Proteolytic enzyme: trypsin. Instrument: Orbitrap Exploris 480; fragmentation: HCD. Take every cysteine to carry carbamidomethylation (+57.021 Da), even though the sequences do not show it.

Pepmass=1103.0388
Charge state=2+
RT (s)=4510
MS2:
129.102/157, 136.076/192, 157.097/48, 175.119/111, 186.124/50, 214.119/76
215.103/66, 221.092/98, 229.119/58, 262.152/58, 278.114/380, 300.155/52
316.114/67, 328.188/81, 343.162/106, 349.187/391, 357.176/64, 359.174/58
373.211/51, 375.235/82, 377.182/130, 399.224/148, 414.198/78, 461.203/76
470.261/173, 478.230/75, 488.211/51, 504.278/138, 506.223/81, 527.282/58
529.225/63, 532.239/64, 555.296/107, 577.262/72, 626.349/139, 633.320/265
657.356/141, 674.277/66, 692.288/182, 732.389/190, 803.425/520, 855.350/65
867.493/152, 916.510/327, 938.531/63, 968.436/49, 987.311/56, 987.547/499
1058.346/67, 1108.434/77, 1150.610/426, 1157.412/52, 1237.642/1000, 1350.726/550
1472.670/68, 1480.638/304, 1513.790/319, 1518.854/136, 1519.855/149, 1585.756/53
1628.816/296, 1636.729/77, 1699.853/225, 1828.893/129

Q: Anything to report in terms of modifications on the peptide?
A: No modifications to list.

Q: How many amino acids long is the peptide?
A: Peptide length = 20 residues.

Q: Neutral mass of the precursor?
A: M = (m/z − 1.00728) × 2 = 2204.063 Da.

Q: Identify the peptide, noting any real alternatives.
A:
* YGGVEADYLSYAIAVEELSR (high, 99%)

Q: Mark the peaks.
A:
mz,ion
175.119,y1+ +R
262.152,y2+ +S
375.235,y3+ +L
504.278,y4+ +E
633.320,y5+ +E
732.389,y6+ +V
803.425,y7+ +A
916.510,y8+ +I
987.547,y9+ +A
1150.610,y10+ +Y
1237.642,y11+ +S
1350.726,y12+ +L
1513.790,y13+ +Y
1628.816,y14+ +D
1699.853,y15+ +A
1828.893,y16+ +E
221.092,b2+ +YG
278.114,b3+ +G
377.182,b4+ +V
506.223,b5+ +E
577.262,b6+ +A
692.288,b7+ +D
855.350,b8+ +Y
968.436,b9+ +L
359.174,b4-H2O+
488.211,b5-H2O+
674.277,b7-H2O+
349.187,a4+
478.230,a5+
129.102,internal GV-CO
157.097,internal GV
214.119,internal GGV
229.119,internal VE
300.155,internal VEA
316.114,internal EAD
343.162,internal GGVE
357.176,internal GVEA
136.076,Imm-Y